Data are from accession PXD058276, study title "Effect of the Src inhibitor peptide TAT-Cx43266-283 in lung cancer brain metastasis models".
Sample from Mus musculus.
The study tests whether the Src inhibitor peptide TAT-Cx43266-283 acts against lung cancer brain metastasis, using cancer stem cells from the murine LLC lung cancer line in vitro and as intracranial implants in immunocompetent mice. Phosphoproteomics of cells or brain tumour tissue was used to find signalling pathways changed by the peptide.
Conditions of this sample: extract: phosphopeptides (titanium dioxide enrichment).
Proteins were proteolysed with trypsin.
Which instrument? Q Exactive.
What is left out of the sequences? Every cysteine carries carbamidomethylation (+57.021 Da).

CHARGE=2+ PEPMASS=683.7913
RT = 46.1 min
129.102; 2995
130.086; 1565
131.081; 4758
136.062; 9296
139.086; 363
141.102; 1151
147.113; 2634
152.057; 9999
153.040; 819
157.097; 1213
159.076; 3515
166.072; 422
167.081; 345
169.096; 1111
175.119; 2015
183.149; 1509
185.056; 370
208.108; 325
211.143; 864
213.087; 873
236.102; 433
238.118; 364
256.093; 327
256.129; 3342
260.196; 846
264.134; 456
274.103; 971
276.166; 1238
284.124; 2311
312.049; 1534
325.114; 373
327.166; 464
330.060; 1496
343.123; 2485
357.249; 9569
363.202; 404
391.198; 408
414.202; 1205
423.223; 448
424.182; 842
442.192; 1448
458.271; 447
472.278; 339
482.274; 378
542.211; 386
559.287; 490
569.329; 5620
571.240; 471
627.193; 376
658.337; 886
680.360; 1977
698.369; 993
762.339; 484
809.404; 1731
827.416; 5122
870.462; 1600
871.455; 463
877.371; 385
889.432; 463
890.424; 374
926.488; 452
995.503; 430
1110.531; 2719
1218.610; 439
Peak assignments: 129.102 y1-H2O; 130.086 y1-NH3; 131.081 a2; 147.113 y1; 159.076 b2; 183.149 internal PL-CO; 211.143 internal PL; 213.087 internal PD; 256.093 b3-H2O; 260.196 y2; 274.103 b3; 343.123 b4-H3PO4; 357.249 y3; 423.223 internal PDPL; 442.192 b5-H3PO4; 472.278 y4; 569.329 y5; 571.240 b6-H3PO4; 680.360 y6-H2O; 698.369 y6; 809.404 y7-H2O; 827.416 y7; 926.488 y8; 995.503 y9-H3PO4; 1110.531 y10-H3PO4
Putative peptide: SADS[Phospho]VEEPDPLK
Confidence in the match: 99%
Not ruled out: none
Modifications: phosphorylation on S4; Elemental formula: C54H88N13O26P; Backbone bonds with an ion: 10 of 11; Species: Mus musculus; Stretches of unproven order: S1-A2